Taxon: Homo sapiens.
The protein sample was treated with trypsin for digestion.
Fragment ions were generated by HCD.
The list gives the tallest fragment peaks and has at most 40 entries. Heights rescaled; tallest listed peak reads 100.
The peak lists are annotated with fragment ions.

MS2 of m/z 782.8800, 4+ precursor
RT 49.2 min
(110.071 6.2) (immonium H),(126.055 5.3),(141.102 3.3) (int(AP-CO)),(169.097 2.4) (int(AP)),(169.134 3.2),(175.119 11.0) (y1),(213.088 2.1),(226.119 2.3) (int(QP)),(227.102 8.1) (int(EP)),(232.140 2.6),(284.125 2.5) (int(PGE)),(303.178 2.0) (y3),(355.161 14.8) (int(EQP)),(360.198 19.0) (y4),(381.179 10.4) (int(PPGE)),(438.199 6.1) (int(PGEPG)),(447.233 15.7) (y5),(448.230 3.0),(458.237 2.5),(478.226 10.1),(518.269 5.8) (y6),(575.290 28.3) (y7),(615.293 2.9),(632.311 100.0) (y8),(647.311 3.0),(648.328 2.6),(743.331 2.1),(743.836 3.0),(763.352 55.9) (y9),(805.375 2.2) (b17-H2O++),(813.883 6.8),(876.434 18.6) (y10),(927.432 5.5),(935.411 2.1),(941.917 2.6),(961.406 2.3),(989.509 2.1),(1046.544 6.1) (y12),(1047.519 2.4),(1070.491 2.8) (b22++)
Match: [Acetyl]-GAPPPGEPGLSHSGSEQPEQTGLLMGGASGGAR
Reliability: very likely
PTMs: acetylation on the N-terminus | Elemental formula: C130H206N40O48S | Precursor mass error: +8.9 ppm | Protein: Basal cell adhesion molecule (BCAM, P50895) | Position in protein: 586-618 | Neutral mass: 3127.491 Da